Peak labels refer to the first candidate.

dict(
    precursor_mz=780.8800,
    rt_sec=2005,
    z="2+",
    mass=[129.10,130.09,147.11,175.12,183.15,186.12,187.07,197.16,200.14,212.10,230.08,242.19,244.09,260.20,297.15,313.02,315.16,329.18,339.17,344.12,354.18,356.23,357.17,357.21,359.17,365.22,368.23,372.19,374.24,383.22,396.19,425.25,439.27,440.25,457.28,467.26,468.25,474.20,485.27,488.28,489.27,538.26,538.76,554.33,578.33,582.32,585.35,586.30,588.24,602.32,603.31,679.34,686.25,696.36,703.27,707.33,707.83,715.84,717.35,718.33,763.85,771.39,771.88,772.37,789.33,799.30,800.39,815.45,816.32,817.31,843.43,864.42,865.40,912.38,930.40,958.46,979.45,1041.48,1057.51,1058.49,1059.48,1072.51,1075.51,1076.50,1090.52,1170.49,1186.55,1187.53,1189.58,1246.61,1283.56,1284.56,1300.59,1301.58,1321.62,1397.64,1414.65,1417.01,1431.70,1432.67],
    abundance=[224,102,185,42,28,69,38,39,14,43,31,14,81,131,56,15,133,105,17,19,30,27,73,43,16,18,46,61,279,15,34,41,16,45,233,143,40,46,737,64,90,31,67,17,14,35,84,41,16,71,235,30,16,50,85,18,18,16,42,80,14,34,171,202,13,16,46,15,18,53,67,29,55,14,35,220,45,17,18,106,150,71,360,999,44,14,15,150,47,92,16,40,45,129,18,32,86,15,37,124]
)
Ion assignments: {"1076.50": "y9", "485.27": "b5", "374.24": "y3", "603.31": "y5", "457.28": "a5", "129.10": "y1-18", "958.46": "b9", "772.37": "prec-17^2+", "147.11": "y1", "771.88": "prec-18^2+", "1187.53": "b11", "1059.48": "y9-17", "467.26": "b5-18", "315.16": "b3", "260.20": "y2", "1301.58": "b12", "1432.67": "y13", "1058.49": "y9-18", "130.09": "y1-17", "1246.61": "y11", "489.27": "y4", "1414.65": "b13", "703.27": "int(PNFDNN[Deamidated])", "244.09": "int(GEG)", "718.33": "y6", "357.17": "int(GEGL)", "1072.51": "b10", "186.12": "b2", "538.76": "y9^2+", "843.43": "b8", "372.19": "b4", "297.15": "b3-18", "865.40": "y7", "696.36": "b7", "1189.58": "y10", "474.20": "int(PNFD)", "979.45": "y8", "212.10": "int(PN)", "357.21": "y3-17", "586.30": "y10-18^2+", "187.07": "int(GE)", "582.32": "b6", "1397.64": "b13-17", "230.08": "int(DN)", "679.34": "b7-17", "354.18": "b4-18", "356.23": "y3-18", "344.12": "int(NN[Deamidated]N)", "707.83": "b13^2+", "554.33": "a6", "588.24": "int(PNFDN)", "359.17": "int(PNF)", "1283.56": "b12-18", "242.19": "y2-18"}
Suggested sequence: KGEGLPNFDNN[Deamidated]NIK
Reliability: 90%
Other possibilities: none
Mods: deamidation on N11
Protein match: DnaJ homolog subfamily B member 11 (DNAJB11, Q9UBS4)
Observed mass: 1559.745 Da

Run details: The sample originates from Homo sapiens. The peptides come from proteins digested with trypsin. Note that fragmentation was by HCD.